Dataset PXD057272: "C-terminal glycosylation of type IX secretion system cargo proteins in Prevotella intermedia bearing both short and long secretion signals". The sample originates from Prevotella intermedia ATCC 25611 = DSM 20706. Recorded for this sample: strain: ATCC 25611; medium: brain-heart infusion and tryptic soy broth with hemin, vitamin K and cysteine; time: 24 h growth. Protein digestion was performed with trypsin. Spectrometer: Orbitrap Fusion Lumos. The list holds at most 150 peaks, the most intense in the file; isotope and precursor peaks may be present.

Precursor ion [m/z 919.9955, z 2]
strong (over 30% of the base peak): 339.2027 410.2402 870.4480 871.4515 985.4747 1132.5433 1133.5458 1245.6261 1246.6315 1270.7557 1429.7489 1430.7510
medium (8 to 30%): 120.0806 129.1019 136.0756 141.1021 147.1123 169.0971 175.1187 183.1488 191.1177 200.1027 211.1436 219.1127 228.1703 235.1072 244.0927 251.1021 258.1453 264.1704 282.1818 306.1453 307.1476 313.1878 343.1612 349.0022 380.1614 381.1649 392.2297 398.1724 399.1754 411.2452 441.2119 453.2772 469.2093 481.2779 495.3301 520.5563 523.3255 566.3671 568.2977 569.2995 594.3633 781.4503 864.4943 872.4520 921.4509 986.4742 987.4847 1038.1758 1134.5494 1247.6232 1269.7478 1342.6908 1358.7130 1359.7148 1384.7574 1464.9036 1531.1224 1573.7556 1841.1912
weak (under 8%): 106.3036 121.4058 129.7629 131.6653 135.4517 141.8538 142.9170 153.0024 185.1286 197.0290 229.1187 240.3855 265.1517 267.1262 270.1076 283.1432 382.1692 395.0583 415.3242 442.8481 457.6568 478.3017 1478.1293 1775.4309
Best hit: APLQALIFDSIFNSFR - 99%
Mods: none; Chemical formula: C87H131N21O23; Mass error: +2.1 ppm; Backbone bonds with an ion: 9 of 15; Protein: Elongation factor 4 (lepA, A0A2D3L8F6); Residues: 186-201; Protein's organism: Prevotella intermedia; Observed mass: 1837.976 Da; Residues whose order the peaks leave open: A1-P2, S10-F15
Identified fragments: 120.0806 immonium F, 141.1021 a_2+, 169.0971 b_2+, 175.1187 y_1+, 183.1488 int PL-CO, 185.1286 int AL, 200.1027 int QA, 211.1436 int PL, 235.1072 int SF, 264.1704 b_3-H2O+, 282.1818 b_3+, 313.1878 int LQA, 339.2027 int PLQ, 392.2297 b_4-H2O+, 410.2402 b_4+, 411.2452 b_4+ M+1, 481.2779 b_5+, 523.3255 int PLQAL, 566.3671 a_6+, 594.3633 b_6+, 870.4480 y_7+, 871.4515 y_7+ M+1, 872.4520 y_7+ M+2, 985.4747 y_8+, 986.4742 y_8+ M+1, 987.4847 y_8+ M+2, 1132.5433 y_9+, 1133.5458 y_9+ M+1, 1134.5494 y_9+ M+2, 1245.6261 y_10+, 1246.6315 y_10+ M+1, 1358.7130 y_11+, 1359.7148 y_11+ M+1, 1429.7489 y_12+, 1430.7510 y_12+ M+1